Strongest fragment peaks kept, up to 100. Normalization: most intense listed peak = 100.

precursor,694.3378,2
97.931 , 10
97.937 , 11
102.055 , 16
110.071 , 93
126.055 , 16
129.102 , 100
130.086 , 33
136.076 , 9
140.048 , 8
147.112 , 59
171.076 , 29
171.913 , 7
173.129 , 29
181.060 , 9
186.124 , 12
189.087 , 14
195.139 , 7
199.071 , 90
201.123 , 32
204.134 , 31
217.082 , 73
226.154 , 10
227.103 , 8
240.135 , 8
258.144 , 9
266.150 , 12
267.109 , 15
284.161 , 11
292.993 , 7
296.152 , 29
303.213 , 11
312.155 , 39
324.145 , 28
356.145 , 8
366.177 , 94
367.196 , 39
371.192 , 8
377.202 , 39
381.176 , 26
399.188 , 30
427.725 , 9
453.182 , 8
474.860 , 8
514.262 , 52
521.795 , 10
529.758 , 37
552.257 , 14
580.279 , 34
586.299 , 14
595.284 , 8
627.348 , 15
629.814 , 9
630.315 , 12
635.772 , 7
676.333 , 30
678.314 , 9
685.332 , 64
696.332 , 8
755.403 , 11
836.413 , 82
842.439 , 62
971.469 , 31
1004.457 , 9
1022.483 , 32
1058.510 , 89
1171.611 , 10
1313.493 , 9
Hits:
* ESLSESQLHTEK: confident
Modifications: none; Theoretical neutral mass: 1386.6627 Da; Cleavages seen: 10 of 11; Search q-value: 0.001; Observed mass: 1386.661 Da
Ion assignments: 102.055 is a1, 110.071 is immonium H, 129.102 is y1-H2O, 130.086 is y1-NH3, 147.112 is y1, 173.129 is internal-SL-CO, 189.087 is a2, 199.071 is b2-H2O, 201.123 is internal-SL, 217.082 is b2, 258.144 is y2-H2O, 312.155 is b3-H2O, 377.202 is y3, 399.188 is b4-H2O, 514.262 is y4, 529.758 is y9++, 586.299 is y10++, 627.348 is y5, 629.814 is y11++, 630.315 is y11++ M+1, 685.332 is parent-H2O++, 755.403 is y6, 842.439 is y7, 971.469 is y8, 1058.510 is y9

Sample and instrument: The sample was obtained from Nematostella vectensis. The sample was digested using trypsin. Spectra were acquired by HCD fragmentation; the instrument was Q Exactive.